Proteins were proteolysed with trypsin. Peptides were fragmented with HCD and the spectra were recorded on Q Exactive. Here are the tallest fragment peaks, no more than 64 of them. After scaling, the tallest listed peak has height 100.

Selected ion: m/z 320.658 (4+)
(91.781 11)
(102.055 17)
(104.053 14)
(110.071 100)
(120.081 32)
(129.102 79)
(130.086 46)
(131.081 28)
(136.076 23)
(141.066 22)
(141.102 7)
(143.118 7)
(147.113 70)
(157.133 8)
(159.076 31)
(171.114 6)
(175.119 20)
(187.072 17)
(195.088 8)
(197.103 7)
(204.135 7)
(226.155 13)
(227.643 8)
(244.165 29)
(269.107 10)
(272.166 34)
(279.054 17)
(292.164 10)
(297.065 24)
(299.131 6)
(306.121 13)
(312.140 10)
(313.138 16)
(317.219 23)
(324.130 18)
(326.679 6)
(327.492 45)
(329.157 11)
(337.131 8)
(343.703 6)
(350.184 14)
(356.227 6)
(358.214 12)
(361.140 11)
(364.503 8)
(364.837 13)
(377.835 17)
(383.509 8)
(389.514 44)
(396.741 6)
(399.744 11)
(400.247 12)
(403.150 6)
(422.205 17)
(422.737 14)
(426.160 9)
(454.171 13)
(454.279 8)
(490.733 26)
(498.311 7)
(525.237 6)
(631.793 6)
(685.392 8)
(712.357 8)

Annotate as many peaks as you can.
{"147.113": "y1 +K", "317.219": "y3 +GI", "454.279": "y4 +H", "227.643": "y4^2", "292.164": "y5^2 +E", "712.357": "y6 +E", "422.205": "y7^2 +M", "490.733": "y8^2 +H", "327.492": "y8^3", "389.514": "y10^3 +GE", "171.114": "b2 +IG", "129.102": "y1-18", "130.086": "y1-17", "143.118": "a2", "306.121": "int GEH-18", "324.130": "int GEH", "102.055": "Imm-E", "104.053": "Imm-M", "110.071": "Imm-H"}

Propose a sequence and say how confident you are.
IGEHMEEHGIK, 99%

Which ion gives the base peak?
At m/z 110.071 the ion is Imm-H, which denotes the immonium ion of histidine.

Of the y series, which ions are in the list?
y1, y3, y4, y5, y6, y7, y8 and y10.